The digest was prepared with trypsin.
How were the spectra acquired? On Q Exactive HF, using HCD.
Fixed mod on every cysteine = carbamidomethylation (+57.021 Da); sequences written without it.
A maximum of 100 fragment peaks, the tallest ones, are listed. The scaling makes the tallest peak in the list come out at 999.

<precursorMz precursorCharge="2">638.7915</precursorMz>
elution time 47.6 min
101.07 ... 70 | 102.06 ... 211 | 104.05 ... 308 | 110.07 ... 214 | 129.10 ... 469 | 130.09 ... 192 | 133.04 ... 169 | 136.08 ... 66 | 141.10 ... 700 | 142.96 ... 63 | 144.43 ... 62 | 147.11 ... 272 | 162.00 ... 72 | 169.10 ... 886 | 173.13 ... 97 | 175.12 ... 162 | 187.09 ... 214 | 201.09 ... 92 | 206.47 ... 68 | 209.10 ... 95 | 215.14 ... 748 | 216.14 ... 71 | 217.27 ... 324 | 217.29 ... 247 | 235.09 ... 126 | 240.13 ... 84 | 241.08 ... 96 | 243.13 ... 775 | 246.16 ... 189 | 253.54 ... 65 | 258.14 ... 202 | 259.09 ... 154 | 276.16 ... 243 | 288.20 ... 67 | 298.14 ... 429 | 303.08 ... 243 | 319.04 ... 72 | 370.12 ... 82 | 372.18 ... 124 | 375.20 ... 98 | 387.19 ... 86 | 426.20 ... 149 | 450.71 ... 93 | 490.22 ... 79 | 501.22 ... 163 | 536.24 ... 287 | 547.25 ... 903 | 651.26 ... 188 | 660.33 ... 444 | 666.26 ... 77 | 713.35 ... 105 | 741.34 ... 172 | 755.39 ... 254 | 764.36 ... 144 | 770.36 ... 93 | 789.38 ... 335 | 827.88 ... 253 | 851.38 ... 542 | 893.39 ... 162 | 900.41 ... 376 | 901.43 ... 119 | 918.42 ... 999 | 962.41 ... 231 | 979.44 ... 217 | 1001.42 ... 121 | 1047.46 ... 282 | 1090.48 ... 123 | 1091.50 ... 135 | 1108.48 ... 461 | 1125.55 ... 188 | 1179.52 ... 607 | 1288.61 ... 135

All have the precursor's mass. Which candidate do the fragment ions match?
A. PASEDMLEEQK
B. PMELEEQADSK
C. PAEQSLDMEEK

Option C, PAEQSLDMEEK. In terms of matched b and y ions, the counts are 4 for A, 2 for B and 15 for C.

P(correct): 0.99
Fragment annotation:
m/z 169.10: b2+
m/z 141.10: a2+
m/z 1179.52: y10+
m/z 851.38: y7+
m/z 129.10: y1-H2O+
m/z 1108.48: y9+
m/z 298.14: b3+
m/z 104.05: imm M
m/z 536.24: y4+
m/z 147.11: y1+
m/z 276.16: y2+
m/z 962.41: y8-NH3+
m/z 979.44: y8+
m/z 102.06: imm E
m/z 258.14: y2-H2O+
m/z 130.09: y1-NH3+
m/z 651.26: y5+
m/z 741.34: b7+
m/z 426.20: b4+
m/z 764.36: y6+
m/z 1001.42: b9+
m/z 713.35: a7+
m/z 387.19: y3-H2O+
m/z 490.22: y8++
m/z 101.07: imm Q